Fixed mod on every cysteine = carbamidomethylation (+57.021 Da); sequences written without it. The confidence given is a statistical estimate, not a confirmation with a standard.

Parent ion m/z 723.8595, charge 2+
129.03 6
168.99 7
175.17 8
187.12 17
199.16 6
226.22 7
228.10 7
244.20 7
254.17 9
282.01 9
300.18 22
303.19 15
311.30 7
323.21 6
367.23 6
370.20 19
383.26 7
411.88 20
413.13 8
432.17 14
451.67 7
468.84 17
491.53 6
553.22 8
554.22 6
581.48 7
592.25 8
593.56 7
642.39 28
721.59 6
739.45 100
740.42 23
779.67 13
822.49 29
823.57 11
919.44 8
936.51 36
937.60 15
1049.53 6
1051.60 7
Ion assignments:
- y1 +R, 175.17
- y3 +GA, 303.19
- y4 +E, 432.17
- y6 +PI, 642.39
- y7 +P, 739.45
- y7^2, 370.20
- b2 +EG, 187.12
- b3 +L, 300.18
- b4 +L, 413.13
- y2-H2O, 228.10
- y8-H3PO4, 822.49
- y8-H3PO4^2, 411.88
- y9-H3PO4, 936.51
- y9-H3PO4^2, 468.84
- y10-H3PO4, 1049.53
- b2-H2O, 168.99
- y7 13C, 740.42
- y8-H3PO4 13C, 823.57
- y9-H3PO4 13C, 937.60
Leading candidate: EGLLNT(ph)PPIEGAR, 99%
Modified residues: phosphorylation on T6 | Cleavages seen: 8 of 12 | Observed mass: 1445.704 Da | Order not fixed by the main ion series: E1-G2, N5-T6, P8-I9, G11-A12

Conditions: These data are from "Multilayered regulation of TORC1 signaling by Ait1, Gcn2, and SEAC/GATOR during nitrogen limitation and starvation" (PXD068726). The sample was taken from Saccharomyces cerevisiae. Digestion of the proteins employed trypsin. Measurements were performed with Orbitrap Fusion Lumos as the instrument. Fragments were measured at unit resolution, so match them within 0.5 m/z.